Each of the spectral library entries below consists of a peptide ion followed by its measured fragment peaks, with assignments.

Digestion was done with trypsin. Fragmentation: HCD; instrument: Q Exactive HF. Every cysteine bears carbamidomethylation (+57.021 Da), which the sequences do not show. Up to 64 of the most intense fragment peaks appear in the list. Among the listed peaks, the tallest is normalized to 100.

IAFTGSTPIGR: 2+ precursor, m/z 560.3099
BEGIN PEAKS
101.071:4
102.055:3
103.054:3
110.071:5
115.087:5
120.080:100 "Imm-F"
129.102:14
130.086:6
132.080:6
136.075:6
143.081:4
143.117:4 "internal IG-CO"
147.112:6
155.081:2
157.133:40 "a2+"
158.092:3 "y1-NH3+"
159.075:3 "internal TG"
159.091:2
167.092:3
171.112:2 "internal IG"
172.107:3
175.118:12 "y1+"
176.106:12
177.101:9
183.148:7 "internal PI-CO"
185.128:46 "b2+"
186.089:3
191.117:8 "internal AF-CO"
197.128:4
201.123:9
211.143:3 "internal PI"
215.138:3
219.112:6 "internal AF"
221.128:18 "internal FT-CO"
229.116:4
231.113:6 "internal FT-H2O"
232.139:5 "y2+"
249.122:12 "internal FT"
260.195:3
272.161:3
287.174:6
299.105:4
320.159:4 "internal AFT"
332.196:5 "b3+"
385.710:3 "y8-H2O++"
425.249:7 "y4-NH3+"
442.275:23 "y4+"
459.243:5 "y9-H2O++"
543.328:7 "y5+"
630.354:11 "y6+"
631.349:3
669.364:3 "y7-H2O+"
674.381:3
687.375:53 "y7+"
724.384:3
744.396:5
770.403:4
788.423:46 "y8+"
798.411:5
880.471:8
917.478:4 "y9-H2O+"
918.466:2 "y9-NH3+"
935.491:28 "y9+"
1006.528:16 "y10+"
END PEAKS
ID confidence: 99%